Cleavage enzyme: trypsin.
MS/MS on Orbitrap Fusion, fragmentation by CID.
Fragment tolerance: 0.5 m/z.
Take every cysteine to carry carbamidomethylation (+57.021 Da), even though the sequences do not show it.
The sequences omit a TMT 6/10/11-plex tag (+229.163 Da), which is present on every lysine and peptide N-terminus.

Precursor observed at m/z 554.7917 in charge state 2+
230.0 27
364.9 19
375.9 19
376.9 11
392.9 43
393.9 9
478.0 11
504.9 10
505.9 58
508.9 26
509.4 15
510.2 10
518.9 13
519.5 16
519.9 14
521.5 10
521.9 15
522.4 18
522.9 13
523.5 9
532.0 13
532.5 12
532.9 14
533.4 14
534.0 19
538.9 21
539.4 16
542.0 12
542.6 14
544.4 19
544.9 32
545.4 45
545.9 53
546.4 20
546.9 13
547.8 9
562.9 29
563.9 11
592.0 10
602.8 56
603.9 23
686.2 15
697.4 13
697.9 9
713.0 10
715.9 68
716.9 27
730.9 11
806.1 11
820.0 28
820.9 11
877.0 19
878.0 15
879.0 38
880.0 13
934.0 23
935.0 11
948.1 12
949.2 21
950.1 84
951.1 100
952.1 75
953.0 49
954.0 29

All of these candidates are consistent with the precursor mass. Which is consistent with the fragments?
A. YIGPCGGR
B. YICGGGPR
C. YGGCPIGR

Pick A, YIGPCGGR.

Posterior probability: 95%
Interpreted peaks:
y5: 545.9
y6: 602.8
y7: 715.9
b1: 392.9
b2: 505.9
b3: 562.9
b5: 820.0
b6: 877.0
b7: 934.0
a1: 364.9
a2: 478.0
parent-H2O^2+: 545.4
b1 isotope: 393.9
b3 isotope: 563.9
y6 isotope: 603.9
y7 isotope: 716.9
b5 isotope: 820.9
b7 isotope: 935.0